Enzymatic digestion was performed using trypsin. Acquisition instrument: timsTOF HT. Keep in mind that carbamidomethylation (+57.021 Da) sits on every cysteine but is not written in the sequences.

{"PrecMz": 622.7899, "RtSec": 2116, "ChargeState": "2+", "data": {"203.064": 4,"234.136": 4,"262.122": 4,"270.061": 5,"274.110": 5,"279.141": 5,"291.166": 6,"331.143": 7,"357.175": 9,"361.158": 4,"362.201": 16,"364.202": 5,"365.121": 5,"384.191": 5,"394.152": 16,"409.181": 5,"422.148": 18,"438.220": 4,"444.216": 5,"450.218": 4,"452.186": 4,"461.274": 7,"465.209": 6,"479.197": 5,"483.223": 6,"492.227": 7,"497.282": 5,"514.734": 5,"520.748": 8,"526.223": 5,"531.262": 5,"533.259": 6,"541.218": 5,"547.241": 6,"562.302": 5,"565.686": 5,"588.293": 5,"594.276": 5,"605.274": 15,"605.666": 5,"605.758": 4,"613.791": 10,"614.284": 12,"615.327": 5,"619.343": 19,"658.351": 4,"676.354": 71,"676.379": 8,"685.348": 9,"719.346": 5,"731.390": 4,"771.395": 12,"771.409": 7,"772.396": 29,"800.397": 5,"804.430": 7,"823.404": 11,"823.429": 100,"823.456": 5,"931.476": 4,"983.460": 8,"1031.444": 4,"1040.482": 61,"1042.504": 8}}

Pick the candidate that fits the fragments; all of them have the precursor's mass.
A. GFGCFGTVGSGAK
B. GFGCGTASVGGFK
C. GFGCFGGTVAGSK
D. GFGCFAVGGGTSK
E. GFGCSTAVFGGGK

C. How many b and y ions does each candidate match? 11 for A, 8 for B, 13 for C, 9 for D and 8 for E.

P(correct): 99%
Fragment matches: 262.122 b3, 291.166 y3, 362.201 y4, 394.152 a4, 422.148 b4, 461.274 y5, 483.223 y10-H2O^2, 492.227 y10^2, 520.748 y11^2, 594.276 y12^2, 613.791 precursor-H2O^2, 614.284 precursor-NH3^2, 619.343 y7, 658.351 y8-H2O, 676.354 y8, 823.429 y9, 983.460 y10, 1040.482 y11